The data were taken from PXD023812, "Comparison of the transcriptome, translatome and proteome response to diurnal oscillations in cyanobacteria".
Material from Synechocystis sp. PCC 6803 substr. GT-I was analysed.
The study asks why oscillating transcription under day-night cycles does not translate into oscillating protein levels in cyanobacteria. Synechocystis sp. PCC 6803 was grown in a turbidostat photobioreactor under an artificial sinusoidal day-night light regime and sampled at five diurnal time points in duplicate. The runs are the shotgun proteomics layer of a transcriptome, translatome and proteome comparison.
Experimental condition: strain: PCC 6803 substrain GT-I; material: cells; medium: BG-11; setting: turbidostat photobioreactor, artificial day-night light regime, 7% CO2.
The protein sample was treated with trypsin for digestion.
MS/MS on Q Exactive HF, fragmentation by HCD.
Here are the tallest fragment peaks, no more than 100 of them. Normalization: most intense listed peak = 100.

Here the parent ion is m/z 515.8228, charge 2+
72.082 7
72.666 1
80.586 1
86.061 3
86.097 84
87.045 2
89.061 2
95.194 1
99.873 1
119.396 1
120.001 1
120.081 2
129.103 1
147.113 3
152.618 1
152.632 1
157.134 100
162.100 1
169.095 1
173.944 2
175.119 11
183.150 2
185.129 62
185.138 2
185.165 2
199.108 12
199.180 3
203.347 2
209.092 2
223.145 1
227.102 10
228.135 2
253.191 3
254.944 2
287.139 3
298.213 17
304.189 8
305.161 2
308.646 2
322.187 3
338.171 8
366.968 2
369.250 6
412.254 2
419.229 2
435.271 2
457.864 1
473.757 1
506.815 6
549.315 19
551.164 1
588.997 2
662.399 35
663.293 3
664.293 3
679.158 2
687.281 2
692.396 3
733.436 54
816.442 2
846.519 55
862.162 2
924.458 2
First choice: AILALNLFR
Probability: 0.99
Calculated monoisotopic mass: 1029.6335 Da; Mass error: -2.4 ppm; Intensity explained: 79%; Backbone bonds with an ion: 7 of 8; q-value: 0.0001; Protein's organism: Synechocystis sp.; Precursor neutral mass: 1029.631 Da; Stretches of unproven order: A1-I2
What each peak is:
ion	m/z
y1	175.12
y2	322.19
y3	435.27
y4	549.32
y5	662.40
y6	733.44
y7	846.52
b2	185.13
b3	298.21
b4	369.25
y2-17	305.16
a2	157.13
precursor-18^2+	506.82
int(LN)	228.14
int(LALN)	412.25
imm(L/I)	86.10
imm(F)	120.08